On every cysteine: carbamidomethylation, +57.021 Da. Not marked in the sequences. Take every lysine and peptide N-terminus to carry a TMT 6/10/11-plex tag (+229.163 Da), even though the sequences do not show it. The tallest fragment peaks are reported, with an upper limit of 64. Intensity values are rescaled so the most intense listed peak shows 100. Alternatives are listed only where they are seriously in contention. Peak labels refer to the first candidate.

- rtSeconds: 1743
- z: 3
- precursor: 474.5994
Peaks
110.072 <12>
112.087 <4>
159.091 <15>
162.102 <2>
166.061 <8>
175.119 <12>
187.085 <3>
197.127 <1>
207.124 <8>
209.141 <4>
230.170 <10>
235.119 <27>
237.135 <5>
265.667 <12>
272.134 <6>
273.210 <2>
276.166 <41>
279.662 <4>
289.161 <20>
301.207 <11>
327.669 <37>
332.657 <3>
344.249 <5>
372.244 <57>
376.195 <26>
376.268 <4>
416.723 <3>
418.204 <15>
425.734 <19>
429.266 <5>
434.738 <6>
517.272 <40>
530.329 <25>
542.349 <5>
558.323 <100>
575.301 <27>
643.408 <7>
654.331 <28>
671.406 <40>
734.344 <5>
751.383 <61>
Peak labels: 110.072 [immonium H], 112.087 [immonium R-NH3], 159.091 [immonium W], 175.119 [y1], 207.124 [internal-PH-CO], 209.141 [internal-HV-CO], 230.170 [tag ion], 235.119 [internal-PH], 237.135 [internal-HV], 272.134 [y2-NH3], 273.210 [a1], 289.161 [y2], 301.207 [b1], 327.669 [y5^2], 344.249 [a2], 372.244 [b2], 376.195 [y6^2], 418.204 [y3], 517.272 [y4], 530.329 [a3], 558.323 [b3], 643.408 [a4], 654.331 [y5], 671.406 [b4], 751.383 [y6]
Match: AAWIPHVENR [99%]
Mods: only the fixed ones
Molecular formula: C62[13C]4H101N18[15N]O16
Theoretical neutral mass: 1420.7778 Da
Share of listed intensity explained: 79%
Bonds covered: 9 of 9
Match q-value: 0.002
From protein: Secretogranin-2 (SCG2, P13521)
Residues: 481-490

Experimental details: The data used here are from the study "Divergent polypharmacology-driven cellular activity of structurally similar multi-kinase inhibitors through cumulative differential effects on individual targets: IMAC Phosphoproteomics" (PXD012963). The sample is from Homo sapiens. The sample: strain: NCI-H1155; material: cells; health: lung cancer cell line; dose: 1 µM; time: 3 h; extract: IMAC phosphopeptide enrichment; tmt channels: DMSO vehicle, foretinib, cabozantinib (duplicates each). The protein sample was treated with trypsin for digestion. Tandem mass spectra were obtained on Q Exactive.